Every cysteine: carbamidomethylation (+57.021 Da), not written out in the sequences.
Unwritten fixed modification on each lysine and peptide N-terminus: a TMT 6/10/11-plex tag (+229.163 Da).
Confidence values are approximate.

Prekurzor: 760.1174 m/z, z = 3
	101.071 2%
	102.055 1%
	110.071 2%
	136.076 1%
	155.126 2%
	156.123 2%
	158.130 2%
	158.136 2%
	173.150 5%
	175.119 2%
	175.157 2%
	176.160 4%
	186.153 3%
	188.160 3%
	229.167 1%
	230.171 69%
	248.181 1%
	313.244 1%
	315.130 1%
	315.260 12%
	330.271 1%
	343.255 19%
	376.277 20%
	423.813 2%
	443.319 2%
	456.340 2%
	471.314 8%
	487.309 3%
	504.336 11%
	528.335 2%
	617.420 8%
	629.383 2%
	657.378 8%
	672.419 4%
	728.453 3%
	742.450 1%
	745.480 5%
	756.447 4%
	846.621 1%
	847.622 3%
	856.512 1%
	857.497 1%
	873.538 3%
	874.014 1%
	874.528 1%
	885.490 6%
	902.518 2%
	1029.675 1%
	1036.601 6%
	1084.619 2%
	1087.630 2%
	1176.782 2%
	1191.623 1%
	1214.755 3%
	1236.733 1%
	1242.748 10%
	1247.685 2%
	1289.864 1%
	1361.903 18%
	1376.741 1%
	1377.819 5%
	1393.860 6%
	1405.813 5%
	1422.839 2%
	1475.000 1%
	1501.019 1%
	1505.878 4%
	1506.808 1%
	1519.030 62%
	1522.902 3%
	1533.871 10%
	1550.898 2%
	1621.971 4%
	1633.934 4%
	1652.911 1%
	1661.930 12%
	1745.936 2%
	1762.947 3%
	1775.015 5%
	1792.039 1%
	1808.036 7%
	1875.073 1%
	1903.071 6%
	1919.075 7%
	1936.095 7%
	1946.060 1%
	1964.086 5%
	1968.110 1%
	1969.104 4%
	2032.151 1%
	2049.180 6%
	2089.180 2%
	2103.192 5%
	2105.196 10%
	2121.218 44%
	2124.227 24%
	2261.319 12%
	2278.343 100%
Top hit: LQGEVEKYQQLQK
How sure: 0.99
Molecular formula: C94[13C]12H175N22[15N]3O29
Monoisotopic mass: 2277.3301 Da
Error: +0.1 ppm
Share of listed intensity explained: 59%
Backbone bonds with an ion: 12 of 12
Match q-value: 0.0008
Protein: Prefoldin subunit 6 (PFDN6, O15212)
Species: Homo sapiens
Precursor neutral mass: 2277.330 Da
Residues the ladder does not order: none
Peak assignments:
m/z 101.071: imm(Q)
m/z 102.055: imm(E)
m/z 136.076: imm(Y)
m/z 230.171: whole tag
m/z 315.130: internal QGE
m/z 315.260: a1+
m/z 343.255: b1+
m/z 376.277: y1+
m/z 443.319: a2+
m/z 471.314: b2+
m/z 487.309: y2-NH3+
m/z 504.336: y2+
m/z 528.335: b3+
m/z 617.420: y3+
m/z 629.383: a4+
m/z 657.378: b4+
m/z 728.453: y4-NH3+
m/z 745.480: y4+
m/z 756.447: b5+
m/z 856.512: y5-NH3+
m/z 857.497: a6+
m/z 873.538: y5+
m/z 885.490: b6+
m/z 1036.601: y6+
m/z 1214.755: a7+
m/z 1242.748: b7+
m/z 1377.819: a8+
m/z 1393.860: y7+
m/z 1405.813: b8+
m/z 1505.878: y8-NH3+
m/z 1522.902: y8+
m/z 1533.871: b9+
m/z 1621.971: y9+
m/z 1633.934: a10+
m/z 1661.930: b10+
m/z 1775.015: b11+
m/z 1808.036: y11+
m/z 1875.073: a12+
m/z 1903.071: b12+
m/z 1919.075: y12-NH3+
m/z 1936.095: y12+
m/z 2278.343: parent+

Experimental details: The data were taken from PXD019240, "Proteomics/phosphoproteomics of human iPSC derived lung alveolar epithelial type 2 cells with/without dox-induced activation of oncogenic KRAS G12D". Sampled organism(s): Homo sapiens. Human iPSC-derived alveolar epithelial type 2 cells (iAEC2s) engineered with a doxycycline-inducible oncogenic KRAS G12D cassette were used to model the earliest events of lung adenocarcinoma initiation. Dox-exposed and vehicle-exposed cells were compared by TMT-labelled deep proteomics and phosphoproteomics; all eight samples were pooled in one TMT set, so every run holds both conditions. Sample conditions: strain: iPSC line with NKX2-1 GFP and SFTPC tdTomato reporters; material: iPSC-derived alveolar epithelial type 2 cells; genotype: doxycycline-inducible KRAS G12D in AAVS1; extract: whole proteome; tmt mix: doxycycline vs vehicle. Protease used: trypsin. Mass spectrometer used: Q Exactive HF-X. Fragments with a clear isotope pattern were recalculated as singly charged ions.